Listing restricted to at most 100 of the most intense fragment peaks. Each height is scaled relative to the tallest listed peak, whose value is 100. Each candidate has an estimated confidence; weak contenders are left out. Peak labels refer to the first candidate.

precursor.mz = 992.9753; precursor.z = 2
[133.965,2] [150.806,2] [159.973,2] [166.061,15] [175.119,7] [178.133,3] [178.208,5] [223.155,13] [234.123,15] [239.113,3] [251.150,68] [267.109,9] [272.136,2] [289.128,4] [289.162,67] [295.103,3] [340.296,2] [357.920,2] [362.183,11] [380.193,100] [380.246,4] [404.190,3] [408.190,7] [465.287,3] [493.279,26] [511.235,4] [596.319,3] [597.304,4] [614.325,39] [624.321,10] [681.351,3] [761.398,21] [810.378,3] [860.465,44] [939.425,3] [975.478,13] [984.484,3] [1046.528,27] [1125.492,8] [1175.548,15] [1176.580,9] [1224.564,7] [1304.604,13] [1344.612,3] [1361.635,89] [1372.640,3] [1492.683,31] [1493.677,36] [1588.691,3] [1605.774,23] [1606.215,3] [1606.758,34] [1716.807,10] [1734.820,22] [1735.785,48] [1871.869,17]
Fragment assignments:
| m/z | ion |
|---|---|
| 175.119 | y1 +R |
| 289.162 | y2 +N |
| 404.190 | y3 +D |
| 614.325 | y5 +PI |
| 761.398 | y6 +F |
| 860.465 | y7 +V |
| 975.478 | y8 +D |
| 1046.528 | y9 +A |
| 1175.548 | y10 +E |
| 1304.604 | y11 +E |
| 1361.635 | y12 +G |
| 1492.683 | y13 +M |
| 1605.774 | y14 +L |
| 1734.820 | y15 +E |
| 1871.869 | y16 +H |
| 251.150 | b2 +LH |
| 380.193 | b3 +E |
| 493.279 | b4 +L |
| 624.321 | b5 +M |
| 681.351 | b6 +G |
| 810.378 | b7 +E |
| 939.425 | b8 +E |
| 1125.492 | b10 +AD |
| 1224.564 | b11 +V |
| 272.136 | y2-NH3 |
| 596.319 | y5-H2O |
| 597.304 | y5-NH3 |
| 1344.612 | y12-NH3 |
| 1716.807 | y15-H2O |
| 362.183 | b3-H2O |
| 223.155 | a2 |
| 465.287 | a4 |
| 239.113 | internal HE-CO |
| 267.109 | internal HE |
| 511.235 | internal HELM |
| 1493.677 | y13 M+1 |
Likeliest peptide: LHELMGEEADVFPIDNR (prob. 99%)
Monoisotopic mass: 1983.9360 Da
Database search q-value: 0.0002
Species: Trichoplusia ni
Observed mass: 1983.936 Da

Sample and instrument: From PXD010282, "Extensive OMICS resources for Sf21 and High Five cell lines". The study's record names Spodoptera frugiperda and Trichoplusia ni. Sample conditions: strain: High Five; material: cells; extract: tryptic peptides, high pH reversed-phase prefractionated; method: MaxQuant Andromeda peak list, HCD FTMS. Proteins were subjected to digestion with trypsin. Fragment m/z values are singly charged equivalents where a charge could be assigned, and as recorded otherwise.